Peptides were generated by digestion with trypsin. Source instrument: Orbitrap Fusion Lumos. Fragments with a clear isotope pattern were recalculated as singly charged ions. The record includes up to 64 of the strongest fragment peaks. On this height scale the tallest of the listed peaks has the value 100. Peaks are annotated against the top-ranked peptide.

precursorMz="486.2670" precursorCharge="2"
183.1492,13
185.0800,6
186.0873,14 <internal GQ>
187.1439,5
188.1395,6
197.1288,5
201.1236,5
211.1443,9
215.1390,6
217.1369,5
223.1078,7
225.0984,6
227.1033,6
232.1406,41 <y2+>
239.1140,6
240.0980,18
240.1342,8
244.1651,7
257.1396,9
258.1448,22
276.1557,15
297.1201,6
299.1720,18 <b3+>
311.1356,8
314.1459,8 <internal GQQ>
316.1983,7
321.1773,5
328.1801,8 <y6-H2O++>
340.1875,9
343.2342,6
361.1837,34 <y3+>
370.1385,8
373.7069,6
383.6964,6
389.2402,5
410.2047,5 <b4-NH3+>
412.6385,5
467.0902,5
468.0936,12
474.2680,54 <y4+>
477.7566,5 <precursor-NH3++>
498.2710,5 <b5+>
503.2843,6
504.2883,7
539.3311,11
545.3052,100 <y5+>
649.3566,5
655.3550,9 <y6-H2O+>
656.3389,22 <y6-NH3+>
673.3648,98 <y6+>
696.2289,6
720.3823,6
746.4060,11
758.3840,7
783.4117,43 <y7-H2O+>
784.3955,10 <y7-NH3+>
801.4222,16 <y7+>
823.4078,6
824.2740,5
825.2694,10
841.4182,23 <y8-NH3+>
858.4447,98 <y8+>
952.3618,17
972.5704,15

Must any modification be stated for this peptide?
Nope.

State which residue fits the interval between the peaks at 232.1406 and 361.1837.
The distance between the peaks is 129.0431, which fits the residue mass of glutamate (E), 129.0426.

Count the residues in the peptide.
The peptide is 9 residues long.

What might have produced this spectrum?
LGQQALEGR
Probability: 0.99

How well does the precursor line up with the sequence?
The deviation from the calculated m/z of 486.2671 is -0.2 ppm.

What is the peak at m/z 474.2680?
The annotation at m/z 474.2680 is y4+, which stands for the last 4 residues (LEGR), charge 1+.

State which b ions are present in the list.
b3 and b5.

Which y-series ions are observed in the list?
y2, y3, y4, y5, y6, y7 and y8.